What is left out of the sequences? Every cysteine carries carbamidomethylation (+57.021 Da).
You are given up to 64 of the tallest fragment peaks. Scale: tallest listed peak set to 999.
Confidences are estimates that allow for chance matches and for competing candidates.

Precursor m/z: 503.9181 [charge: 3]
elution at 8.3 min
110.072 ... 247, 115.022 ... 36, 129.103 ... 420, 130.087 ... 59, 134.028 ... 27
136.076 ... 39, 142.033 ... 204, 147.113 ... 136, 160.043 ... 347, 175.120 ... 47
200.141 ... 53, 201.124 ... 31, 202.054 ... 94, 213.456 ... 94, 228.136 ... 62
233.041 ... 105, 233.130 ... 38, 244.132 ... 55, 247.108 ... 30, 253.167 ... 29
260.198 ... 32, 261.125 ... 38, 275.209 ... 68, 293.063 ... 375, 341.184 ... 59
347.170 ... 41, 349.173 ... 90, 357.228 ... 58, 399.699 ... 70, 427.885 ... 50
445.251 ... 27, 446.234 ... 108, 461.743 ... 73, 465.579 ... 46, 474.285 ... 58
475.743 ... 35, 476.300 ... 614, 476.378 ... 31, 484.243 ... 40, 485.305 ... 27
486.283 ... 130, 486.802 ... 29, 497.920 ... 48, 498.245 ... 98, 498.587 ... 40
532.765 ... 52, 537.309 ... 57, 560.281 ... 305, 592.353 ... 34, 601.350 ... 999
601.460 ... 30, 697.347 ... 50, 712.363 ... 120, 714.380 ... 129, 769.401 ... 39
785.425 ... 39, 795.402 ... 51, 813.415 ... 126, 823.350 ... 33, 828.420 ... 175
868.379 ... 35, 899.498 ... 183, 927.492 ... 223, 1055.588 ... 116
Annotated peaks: y3 +GRD at 347.170, y4 +V at 446.234, y5 +N at 560.281, y6 +H at 697.347, y6 2+ at 349.173, y7 2+ +T at 399.699, y11 3+ at 427.885, b6 at 712.363, b7 +T at 813.415, b8 2+ +H at 475.743, b9 2+ +N at 532.765, b4-NH3 2+ at 233.130, b7-H2O at 795.402, a2 at 201.124, a3 at 357.228, a7 at 785.425, precursor-H2O 3+ at 497.920, precursor-NH3 3+ at 498.245, Imm-H at 110.072
Candidates, best first:
1. IDRPTETHNVGRD (probable, 90%)
Chemical formula: C61H100N22O23 | Calculated mass: 1508.7332 Da | Mass error: -0.5 ppm | Explained intensity: 23% | Bond coverage: 6 of 12 | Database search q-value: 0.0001 | Residues the ladder does not order: I1-D2, R3-E6, G11-D13

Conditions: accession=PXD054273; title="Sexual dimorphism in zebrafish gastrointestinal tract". Derived from Danio rerio. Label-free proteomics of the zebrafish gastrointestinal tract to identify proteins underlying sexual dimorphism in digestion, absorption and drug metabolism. Conditions of this sample: material: gastrointestinal tract. Digestion: trypsin. Spectra were acquired by HCD fragmentation; the instrument was Q Exactive HF.